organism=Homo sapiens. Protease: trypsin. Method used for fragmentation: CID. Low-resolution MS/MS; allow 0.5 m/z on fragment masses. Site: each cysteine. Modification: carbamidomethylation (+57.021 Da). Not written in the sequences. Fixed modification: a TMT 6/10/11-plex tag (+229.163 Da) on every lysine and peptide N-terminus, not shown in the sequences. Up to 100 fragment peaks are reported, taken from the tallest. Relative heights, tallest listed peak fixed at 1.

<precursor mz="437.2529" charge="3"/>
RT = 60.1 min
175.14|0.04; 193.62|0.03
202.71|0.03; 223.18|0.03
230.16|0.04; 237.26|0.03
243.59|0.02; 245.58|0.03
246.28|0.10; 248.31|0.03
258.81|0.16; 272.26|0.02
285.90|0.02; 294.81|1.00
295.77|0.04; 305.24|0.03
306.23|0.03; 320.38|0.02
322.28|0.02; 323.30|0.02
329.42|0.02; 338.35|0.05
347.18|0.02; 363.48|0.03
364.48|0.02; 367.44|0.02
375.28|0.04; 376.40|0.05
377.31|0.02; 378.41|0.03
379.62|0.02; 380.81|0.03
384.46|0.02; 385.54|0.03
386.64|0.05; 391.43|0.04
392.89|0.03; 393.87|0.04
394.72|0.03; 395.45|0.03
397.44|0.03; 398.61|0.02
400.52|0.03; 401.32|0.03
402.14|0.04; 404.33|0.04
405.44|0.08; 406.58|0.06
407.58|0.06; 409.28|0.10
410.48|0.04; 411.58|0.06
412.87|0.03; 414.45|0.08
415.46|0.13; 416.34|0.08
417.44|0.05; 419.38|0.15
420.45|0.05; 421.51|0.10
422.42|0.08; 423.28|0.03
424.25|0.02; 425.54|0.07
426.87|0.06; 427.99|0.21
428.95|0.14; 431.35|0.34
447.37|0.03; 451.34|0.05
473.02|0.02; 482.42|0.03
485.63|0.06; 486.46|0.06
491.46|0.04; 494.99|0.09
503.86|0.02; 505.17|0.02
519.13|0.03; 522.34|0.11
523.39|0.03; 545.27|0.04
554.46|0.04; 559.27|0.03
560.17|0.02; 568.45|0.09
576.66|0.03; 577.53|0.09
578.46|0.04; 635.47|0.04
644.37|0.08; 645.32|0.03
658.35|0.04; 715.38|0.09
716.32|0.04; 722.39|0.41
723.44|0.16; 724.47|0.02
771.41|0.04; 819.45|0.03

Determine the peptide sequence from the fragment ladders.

For the precursor at m/z 437.2529 in charge state 3+, the neutral mass is 1308.737 Da.

y ladder, read from the C-terminal end, beginning with water plus a proton (19.018):
y1 175.14: +156.12 = R
y2 322.28: +147.14 = F
y3 409.28: +87.00 = S
y4 522.34: +113.06 = L/I
y5 635.47: +113.13 = L/I
y6 722.39: +86.92 = S
From the last y ion to the whole peptide (MH+): 587.35 = residues left unassigned

Together the steps give [587.35]SLLSFR, with each open stretch written as its mass. L = Leu or Ile.

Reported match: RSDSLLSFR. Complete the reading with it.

- (+229.16)-RSD: calculated 587.323, observed 587.35
Total: 1308.735 Da calculated, 1308.737 Da from the precursor.

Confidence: 0.99
Assignments: 294.81 [b3^2+] | 722.39 [y6] | 431.35 [parent-18^3+] | 723.44 [y6 isotope] | 419.38 [y7^2+] | 522.34 [y4] | 409.28 [y3] | 568.45 [b8^2+] | 494.99 [b7^2+] | 635.47 [y5] | 175.14 [y1] | 523.39 [y4 isotope] | 322.28 [y2]